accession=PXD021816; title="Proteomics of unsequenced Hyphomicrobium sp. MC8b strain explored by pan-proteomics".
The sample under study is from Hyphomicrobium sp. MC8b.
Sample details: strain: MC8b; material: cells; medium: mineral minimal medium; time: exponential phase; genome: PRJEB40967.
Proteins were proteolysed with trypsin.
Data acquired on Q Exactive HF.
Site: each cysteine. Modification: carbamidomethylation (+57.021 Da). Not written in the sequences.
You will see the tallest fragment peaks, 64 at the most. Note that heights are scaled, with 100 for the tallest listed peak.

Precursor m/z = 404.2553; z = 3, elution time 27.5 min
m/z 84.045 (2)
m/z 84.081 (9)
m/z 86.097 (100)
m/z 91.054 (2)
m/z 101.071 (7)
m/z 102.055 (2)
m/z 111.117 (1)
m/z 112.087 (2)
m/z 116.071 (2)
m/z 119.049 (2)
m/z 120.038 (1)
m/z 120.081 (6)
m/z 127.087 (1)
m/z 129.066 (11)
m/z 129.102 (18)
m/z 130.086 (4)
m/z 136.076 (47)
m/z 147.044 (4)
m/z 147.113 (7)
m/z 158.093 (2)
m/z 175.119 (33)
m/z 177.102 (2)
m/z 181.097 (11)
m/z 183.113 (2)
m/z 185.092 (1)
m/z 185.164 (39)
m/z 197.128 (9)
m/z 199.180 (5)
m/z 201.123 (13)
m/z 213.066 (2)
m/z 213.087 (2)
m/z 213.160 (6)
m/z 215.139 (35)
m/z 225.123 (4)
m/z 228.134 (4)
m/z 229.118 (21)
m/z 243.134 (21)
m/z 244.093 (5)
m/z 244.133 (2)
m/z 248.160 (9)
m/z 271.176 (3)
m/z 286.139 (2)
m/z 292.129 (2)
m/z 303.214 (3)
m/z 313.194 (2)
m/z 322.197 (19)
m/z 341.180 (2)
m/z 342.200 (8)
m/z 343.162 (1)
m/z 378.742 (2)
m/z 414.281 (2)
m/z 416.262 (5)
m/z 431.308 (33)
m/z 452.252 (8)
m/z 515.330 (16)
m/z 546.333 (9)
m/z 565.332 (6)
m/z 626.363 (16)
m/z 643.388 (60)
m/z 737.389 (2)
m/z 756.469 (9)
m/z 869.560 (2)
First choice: LVELIPDKKR (50%); or IVELIPDKKR (50%)
Neutral mass: 1209.744 Da
Ion assignments (best match):
| m/z | ion |
|---|---|
| 175.119 | y1 |
| 303.214 | y2 |
| 431.308 | y3 |
| 546.333 | y4 |
| 643.388 | y5 |
| 322.197 | y5 2+ |
| 756.469 | y6 |
| 378.742 | y6 2+ |
| 869.560 | y7 |
| 213.160 | b2 |
| 342.200 | b3 |
| 158.093 | y1-NH3 |
| 414.281 | y3-NH3 |
| 626.363 | y5-NH3 |
| 313.194 | y5-H2O 2+ |
| 185.164 | a2 |
| 185.092 | internal PD-CO |
| 201.123 | internal VE-CO |
| 213.087 | internal PD |
| 215.139 | internal EL-CO |
| 225.123 | internal EL-H2O |
| 229.118 | internal VE |
| 243.134 | internal EL |
| 341.180 | internal PDK |
| 84.045 | immonium E-H2O |
| 84.081 | immonium K-NH3 |
| 86.097 | immonium L/I |
| 102.055 | immonium E |
| 112.087 | immonium R-NH3 |